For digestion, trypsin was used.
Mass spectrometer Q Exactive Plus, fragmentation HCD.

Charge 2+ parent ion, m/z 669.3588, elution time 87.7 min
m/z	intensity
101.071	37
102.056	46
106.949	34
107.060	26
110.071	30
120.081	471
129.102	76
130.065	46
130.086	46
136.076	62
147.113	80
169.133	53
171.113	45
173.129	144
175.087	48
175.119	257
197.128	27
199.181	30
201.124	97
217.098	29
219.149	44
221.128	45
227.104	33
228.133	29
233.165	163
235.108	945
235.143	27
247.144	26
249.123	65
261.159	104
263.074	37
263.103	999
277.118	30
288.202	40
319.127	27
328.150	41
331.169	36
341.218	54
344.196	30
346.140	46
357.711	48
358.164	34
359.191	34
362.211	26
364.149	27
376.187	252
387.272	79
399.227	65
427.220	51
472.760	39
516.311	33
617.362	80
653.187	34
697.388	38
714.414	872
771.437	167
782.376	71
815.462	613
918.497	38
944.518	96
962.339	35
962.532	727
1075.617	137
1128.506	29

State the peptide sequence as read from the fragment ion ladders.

The precursor appears at m/z 669.3588 with charge 2+; its neutral mass is 1336.703 Da.

Reading the y ions from the C-terminus, with water plus a proton (19.018) as the start:
y1 175.119: +156.101 = R
y2 288.202: +113.083 = L/I
y3 387.272: +99.070 = V
y4 516.311: +129.039 = E
y5 617.362: +101.051 = T
y6 714.414: +97.052 = P
y7 815.462: +101.048 = T
y8 962.532: +147.070 = F
y9 1075.617: +113.085 = L/I
Gap between the last y ion and the whole peptide (MH+): 262.09 = a gap that could be D + F, or M + M

b series, read from the N-terminus, starting from a proton (1.007):
b2 263.103: +262.096 = a gap that could be D + F, or M + M
b3 376.187: +113.084 = L/I

Combined: <262.096>LFTPTEVLR. These steps give only the mass of each gap. Read L as L or I.

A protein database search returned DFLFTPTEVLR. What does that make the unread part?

DF accounts for the 262.096 gap (calc. 262.095).
Whole peptide: calculated 1336.703 Da, measured 1336.703.

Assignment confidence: almost certain
Identified fragments:
102.056 → immonium E
120.081 → immonium F
175.119 → y1
221.128 → int FT-28
233.165 → int FL-28
235.108 → a2
249.123 → int FT
261.159 → int FL
263.103 → b2
288.202 → y2
328.150 → int PTE
357.711 → y6^2
376.187 → b3
387.272 → y3
399.227 → y7-18^2
427.220 → int PTEV
472.760 → y8-18^2
516.311 → y4
617.362 → y5
697.388 → y6-17
714.414 → y6
815.462 → y7
944.518 → y8-18
962.532 → y8
1075.617 → y9